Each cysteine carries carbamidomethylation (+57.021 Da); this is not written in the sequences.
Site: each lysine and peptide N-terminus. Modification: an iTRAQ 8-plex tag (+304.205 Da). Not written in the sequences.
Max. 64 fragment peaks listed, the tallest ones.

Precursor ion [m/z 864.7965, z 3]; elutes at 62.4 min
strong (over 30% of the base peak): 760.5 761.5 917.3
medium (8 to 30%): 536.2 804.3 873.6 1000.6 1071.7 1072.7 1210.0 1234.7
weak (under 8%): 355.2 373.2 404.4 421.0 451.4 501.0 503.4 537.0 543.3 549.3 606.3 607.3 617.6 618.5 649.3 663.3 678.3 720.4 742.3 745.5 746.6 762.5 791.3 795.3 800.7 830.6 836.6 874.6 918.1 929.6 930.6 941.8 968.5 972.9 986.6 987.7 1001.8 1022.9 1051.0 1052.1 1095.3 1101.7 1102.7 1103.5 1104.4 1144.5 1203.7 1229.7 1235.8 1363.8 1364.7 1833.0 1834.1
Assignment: VVNQLAAAYEQDLLPGGCTLR
How sure: 99%
Runners-up: none
PTMs: only the fixed ones | Formula: C106[13C]7H186N31[15N]O35S | Calculated mass: 2591.3684 Da | Mass error: -0.3 ppm | Backbone bonds with an ion: 15 of 20 | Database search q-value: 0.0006
Identified fragments:
m/z 760.5: y7
m/z 917.3: b14^2+
m/z 804.3: b12^2+
m/z 1071.7: b8
m/z 1000.6: b7
m/z 873.6: y8
m/z 1234.7: b9
m/z 1072.7: b8 isotope
m/z 1210.0: b20^2+
m/z 1235.8: b9 isotope
m/z 929.6: b6
m/z 1001.8: b7 isotope
m/z 874.6: y8 isotope
m/z 1363.8: b10
m/z 404.4: b1
m/z 742.3: y7-18
m/z 986.6: y9
m/z 745.5: b4
m/z 930.6: b6 isotope
m/z 1364.7: b10 isotope
m/z 1833.0: b14
m/z 830.6: a5
m/z 503.4: b2
m/z 663.3: y6
m/z 549.3: y4
m/z 1834.1: b14 isotope
m/z 1101.7: y10
m/z 987.7: y9 isotope
m/z 1229.7: y11

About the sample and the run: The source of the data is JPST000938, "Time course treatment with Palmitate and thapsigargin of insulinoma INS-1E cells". The sample material stems from Rattus rattus. Conditions of this sample: material: INS-1E insulinoma cells; strain: INS-1E. The digest was prepared with trypsin. Measured on LTQ Orbitrap Velos (CID). Fragment m/z values are accurate only to about 0.5.